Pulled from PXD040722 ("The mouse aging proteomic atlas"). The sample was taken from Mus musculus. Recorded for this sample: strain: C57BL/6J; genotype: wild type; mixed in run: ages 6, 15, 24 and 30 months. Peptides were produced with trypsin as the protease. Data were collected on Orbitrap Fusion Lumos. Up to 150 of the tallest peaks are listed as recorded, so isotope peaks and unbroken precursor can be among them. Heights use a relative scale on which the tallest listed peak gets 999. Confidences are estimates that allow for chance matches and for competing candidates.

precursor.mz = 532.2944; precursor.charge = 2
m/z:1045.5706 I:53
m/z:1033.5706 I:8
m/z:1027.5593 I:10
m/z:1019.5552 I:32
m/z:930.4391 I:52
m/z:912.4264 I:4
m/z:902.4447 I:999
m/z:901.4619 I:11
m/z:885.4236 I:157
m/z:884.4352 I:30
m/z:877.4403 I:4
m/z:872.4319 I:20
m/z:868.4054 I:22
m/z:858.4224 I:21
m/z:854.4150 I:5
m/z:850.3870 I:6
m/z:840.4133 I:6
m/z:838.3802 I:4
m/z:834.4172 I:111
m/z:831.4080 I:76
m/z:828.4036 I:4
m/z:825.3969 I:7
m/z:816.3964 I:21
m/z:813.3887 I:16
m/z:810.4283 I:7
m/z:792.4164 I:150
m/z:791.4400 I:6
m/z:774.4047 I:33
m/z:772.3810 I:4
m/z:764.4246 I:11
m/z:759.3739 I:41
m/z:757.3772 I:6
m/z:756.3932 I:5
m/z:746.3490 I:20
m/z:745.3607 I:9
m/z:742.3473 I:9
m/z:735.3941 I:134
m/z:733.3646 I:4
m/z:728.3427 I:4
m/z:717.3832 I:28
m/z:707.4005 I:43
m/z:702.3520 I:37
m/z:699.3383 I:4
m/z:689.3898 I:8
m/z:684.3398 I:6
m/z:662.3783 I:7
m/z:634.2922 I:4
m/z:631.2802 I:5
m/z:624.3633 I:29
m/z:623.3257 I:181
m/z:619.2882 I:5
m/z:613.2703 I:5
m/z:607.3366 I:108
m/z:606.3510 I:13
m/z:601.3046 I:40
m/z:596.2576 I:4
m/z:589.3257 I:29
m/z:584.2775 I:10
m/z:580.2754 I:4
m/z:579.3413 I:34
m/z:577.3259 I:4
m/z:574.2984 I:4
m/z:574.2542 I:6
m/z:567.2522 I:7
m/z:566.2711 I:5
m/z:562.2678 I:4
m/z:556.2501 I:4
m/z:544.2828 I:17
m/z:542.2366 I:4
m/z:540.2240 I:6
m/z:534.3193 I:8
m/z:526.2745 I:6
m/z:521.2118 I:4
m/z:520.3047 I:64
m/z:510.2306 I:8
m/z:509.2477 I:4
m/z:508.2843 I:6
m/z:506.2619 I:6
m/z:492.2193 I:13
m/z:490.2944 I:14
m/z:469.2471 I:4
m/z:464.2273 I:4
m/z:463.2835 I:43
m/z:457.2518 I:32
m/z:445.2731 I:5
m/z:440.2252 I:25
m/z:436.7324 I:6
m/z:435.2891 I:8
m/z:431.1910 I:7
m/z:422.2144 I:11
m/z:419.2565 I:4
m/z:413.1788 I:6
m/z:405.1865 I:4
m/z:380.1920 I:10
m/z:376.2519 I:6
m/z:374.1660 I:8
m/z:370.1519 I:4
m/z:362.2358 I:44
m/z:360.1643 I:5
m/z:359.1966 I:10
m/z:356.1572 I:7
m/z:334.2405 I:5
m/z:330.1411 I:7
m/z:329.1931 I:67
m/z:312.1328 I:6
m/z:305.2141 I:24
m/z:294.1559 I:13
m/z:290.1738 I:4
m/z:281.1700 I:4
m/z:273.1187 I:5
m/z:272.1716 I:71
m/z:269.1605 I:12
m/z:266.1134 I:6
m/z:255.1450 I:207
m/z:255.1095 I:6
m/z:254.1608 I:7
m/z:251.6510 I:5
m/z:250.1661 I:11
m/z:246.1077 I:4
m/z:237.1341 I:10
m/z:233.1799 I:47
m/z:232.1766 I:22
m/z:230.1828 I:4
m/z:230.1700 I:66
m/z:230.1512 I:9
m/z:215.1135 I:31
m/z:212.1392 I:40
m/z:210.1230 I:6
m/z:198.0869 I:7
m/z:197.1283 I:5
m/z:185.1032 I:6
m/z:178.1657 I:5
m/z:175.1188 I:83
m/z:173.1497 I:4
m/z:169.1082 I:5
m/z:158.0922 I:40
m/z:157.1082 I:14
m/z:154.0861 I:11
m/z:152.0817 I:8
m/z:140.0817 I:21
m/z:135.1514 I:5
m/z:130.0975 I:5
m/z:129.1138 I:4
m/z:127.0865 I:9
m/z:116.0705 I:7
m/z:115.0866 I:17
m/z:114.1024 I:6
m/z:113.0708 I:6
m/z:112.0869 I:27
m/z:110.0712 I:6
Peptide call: [TMTpro]-GTGSQGPR
Estimated probability: 0.99
Modified residues: a TMTpro tag on the N-terminus
Chemical formula: C37[13C]7H75N13[15N]2O15
Mass error: -0.0 ppm
Bonds covered: 7 of 7
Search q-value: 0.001
Protein: Collagen alpha-1(XII) chain (Col12a1, Q60847)
Neutral mass: 1062.574 Da
Residues whose order the peaks leave open: none
Peak assignments: imm R-NH3 112.0869, imm R 129.1138, reporter ion 135.1514, y1-H2O 157.1082, y1-NH3 158.0922, y1 175.1188, internal TGS 246.1077, y2-H2O 254.1608, internal GSQ-H2O 255.1095, y2-NH3 255.1450, y2 272.1716, internal GSQ 273.1187, whole tag 305.2141, y3 329.1931, internal GSQG 330.1411, a1 334.2405, b1 362.2358, internal TGSQ 374.1660, a2 435.2891, y4-NH3 440.2252, b2-H2O 445.2731, y4 457.2518, b2 463.2835, b3 520.3047, y5-H2O 526.2745, y5 544.2828, a4 579.3413, y6-NH3 584.2775, b4-H2O 589.3257, y6 601.3046, b4 607.3366, y7-H2O 684.3398, y7 702.3520, a5 707.4005, b5-H2O 717.3832, b5 735.3941, a6 764.4246, b6-H2O 774.4047, b6 792.4164